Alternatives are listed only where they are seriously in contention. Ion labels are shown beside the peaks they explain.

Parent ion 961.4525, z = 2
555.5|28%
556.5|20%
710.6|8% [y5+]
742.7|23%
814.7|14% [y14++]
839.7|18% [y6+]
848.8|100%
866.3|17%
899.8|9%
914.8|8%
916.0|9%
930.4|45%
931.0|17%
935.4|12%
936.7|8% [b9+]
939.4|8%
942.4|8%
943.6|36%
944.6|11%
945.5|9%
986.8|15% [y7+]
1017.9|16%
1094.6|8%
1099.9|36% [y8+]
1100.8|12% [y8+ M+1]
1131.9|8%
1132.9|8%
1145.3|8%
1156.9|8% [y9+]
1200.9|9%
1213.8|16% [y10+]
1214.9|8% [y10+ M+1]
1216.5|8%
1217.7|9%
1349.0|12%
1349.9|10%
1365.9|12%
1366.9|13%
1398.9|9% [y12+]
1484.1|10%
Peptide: FFTQGQGGLFEFMEQR
Certainty: 99%
Bond coverage: 8 of 15 | Species: Selaginella moellendorffii | Observed mass: 1920.890 Da

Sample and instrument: The sample derives from Selaginella moellendorffii. Recorded for this sample: run type: fraction series; material: green tissue; extract: native protein extract, size exclusion chromatography; fraction: SEC fraction 20. The digest was prepared with trypsin. The spectra were recorded on Orbitrap Fusion Lumos. Fragment m/z values are accurate only to about 0.5.